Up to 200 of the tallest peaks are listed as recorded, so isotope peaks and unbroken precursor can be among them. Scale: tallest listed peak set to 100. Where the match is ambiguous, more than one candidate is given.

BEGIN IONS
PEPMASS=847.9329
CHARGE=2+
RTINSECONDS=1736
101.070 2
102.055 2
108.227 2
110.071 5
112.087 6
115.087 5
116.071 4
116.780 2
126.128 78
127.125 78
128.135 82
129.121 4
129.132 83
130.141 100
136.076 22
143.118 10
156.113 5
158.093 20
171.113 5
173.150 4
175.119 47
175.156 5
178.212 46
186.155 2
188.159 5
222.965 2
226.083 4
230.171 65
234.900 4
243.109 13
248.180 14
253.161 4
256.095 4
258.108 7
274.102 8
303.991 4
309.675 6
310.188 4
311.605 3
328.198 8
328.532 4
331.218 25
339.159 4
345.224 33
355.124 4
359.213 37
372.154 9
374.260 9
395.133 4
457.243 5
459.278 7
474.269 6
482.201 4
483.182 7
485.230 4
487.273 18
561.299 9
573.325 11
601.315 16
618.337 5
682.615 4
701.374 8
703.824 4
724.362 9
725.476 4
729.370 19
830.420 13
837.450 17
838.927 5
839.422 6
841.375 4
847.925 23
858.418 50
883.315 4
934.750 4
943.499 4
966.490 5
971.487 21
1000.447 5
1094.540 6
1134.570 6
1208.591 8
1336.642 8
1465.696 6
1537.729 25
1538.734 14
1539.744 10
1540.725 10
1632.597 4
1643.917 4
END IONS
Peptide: [+229.1629]-EQNQELYSEGLR
Match probability: 99%
Chemical formula: C69[13C]4H116N19[15N]O26; Monoisotopic mass: 1693.8474 Da; Precursor error: +2.3 ppm; Intensity explained: 77%; Cleavages seen: 10 of 11; Organism: Mus musculus; Order taken from the database: G10-L11
Fragment ions: 101.070: imm. Q | 102.055: imm. E | 112.087: imm. R-NH3 | 126.128: tag reporter | 127.125: tag reporter | 128.135: tag reporter | 129.132: tag reporter | 130.141: tag reporter | 136.076: imm. Y | 143.118: int. GL-CO | 158.093: y1-NH3 | 171.113: int. GL | 175.119: y1 | 230.171: whole tag | 243.109: int. QN | 256.095: int. SEG-H2O | 258.108: int. QE | 274.102: int. SEG | 328.198: y3-NH3 | 331.218: a1 | 345.224: y3 | 359.213: b1 | 372.154: int. NQE | 457.243: y4-NH3 | 459.278: a2 | 474.269: y4 | 487.273: b2 | 561.299: y5 | 573.325: a3 | 601.315: b3 | 701.374: a4 | 724.362: y6 | 729.370: b4 | 830.420: a5 | 837.450: y7 | 838.927: precursor-H2O^2 | 839.422: precursor-NH3^2 | 858.418: b5 | 943.499: a6 | 966.490: y8 | 971.487: b6 | 1094.540: y9 | 1134.570: b7 | 1208.591: y10 | 1336.642: y11

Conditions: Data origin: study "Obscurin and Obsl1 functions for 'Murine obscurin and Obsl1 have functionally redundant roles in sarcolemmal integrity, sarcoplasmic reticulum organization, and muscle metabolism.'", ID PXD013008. The biological material was derived from Mus musculus. Recorded for this sample: run type: fraction series; material: soleus muscle. Proteolysis was carried out with trypsin. MS2 spectra: HCD, acquired on LTQ Orbitrap Elite.